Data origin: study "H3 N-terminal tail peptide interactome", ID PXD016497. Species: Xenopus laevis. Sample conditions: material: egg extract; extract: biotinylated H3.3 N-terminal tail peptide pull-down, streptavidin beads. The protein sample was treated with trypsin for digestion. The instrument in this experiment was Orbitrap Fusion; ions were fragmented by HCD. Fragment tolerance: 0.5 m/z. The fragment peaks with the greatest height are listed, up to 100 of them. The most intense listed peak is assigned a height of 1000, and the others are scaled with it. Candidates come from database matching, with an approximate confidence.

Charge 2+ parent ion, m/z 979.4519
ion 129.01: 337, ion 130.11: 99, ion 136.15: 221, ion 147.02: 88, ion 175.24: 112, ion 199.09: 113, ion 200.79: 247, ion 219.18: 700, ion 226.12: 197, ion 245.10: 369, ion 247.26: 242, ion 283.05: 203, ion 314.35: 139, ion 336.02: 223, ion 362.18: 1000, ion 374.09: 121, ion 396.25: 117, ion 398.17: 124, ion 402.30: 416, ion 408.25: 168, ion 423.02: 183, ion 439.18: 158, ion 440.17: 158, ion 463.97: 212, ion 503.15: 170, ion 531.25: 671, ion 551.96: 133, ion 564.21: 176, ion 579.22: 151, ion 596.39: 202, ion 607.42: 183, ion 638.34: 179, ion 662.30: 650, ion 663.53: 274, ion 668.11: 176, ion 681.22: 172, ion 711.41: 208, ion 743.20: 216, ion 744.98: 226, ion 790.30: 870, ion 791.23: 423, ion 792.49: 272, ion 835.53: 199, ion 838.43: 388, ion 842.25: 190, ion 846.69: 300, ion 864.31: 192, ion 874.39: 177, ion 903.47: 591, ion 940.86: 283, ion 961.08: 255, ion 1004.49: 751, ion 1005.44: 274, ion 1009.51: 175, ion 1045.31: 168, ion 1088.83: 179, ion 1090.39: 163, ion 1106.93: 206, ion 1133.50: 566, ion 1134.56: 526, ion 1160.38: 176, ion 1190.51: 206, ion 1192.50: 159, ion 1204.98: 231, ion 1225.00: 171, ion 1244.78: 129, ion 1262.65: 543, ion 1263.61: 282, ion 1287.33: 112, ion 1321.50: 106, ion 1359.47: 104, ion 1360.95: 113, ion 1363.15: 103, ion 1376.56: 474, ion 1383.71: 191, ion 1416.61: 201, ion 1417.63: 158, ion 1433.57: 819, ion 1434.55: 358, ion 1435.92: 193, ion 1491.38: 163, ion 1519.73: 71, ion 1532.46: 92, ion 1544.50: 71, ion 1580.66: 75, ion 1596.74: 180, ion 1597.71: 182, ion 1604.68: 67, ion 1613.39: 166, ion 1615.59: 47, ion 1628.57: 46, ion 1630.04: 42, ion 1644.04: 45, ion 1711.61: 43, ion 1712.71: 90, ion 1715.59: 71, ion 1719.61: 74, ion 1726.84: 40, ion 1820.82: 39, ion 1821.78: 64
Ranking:
1) FVDYGNEETLQMEQVR | 99%
Chemical formula: C84H128N22O30S; Theoretical neutral mass: 1956.8887 Da; Observed mass: 1956.889 Da; Residues the ladder does not order: F1-V2, Q14-R16
Peak annotations: immonium Y at 136.15, a2+ at 219.18, b3+ at 362.18, y3+ at 402.30, y4+ at 531.25, b5-H2O+ at 564.21, y5+ at 662.30, y6+ at 790.30, y6+ isotope at 791.23, y7+ at 903.47, y8+ at 1004.49, y8+ isotope at 1005.44, y9+ at 1133.50, y10+ at 1262.65, y10+ isotope at 1263.61, y11+ at 1376.56, y12-NH3+ at 1416.61, y12-NH3+ isotope at 1417.63, y12+ at 1433.57, y12+ isotope at 1434.55, y13+ at 1596.74, y13+ isotope at 1597.71, y14+ at 1711.61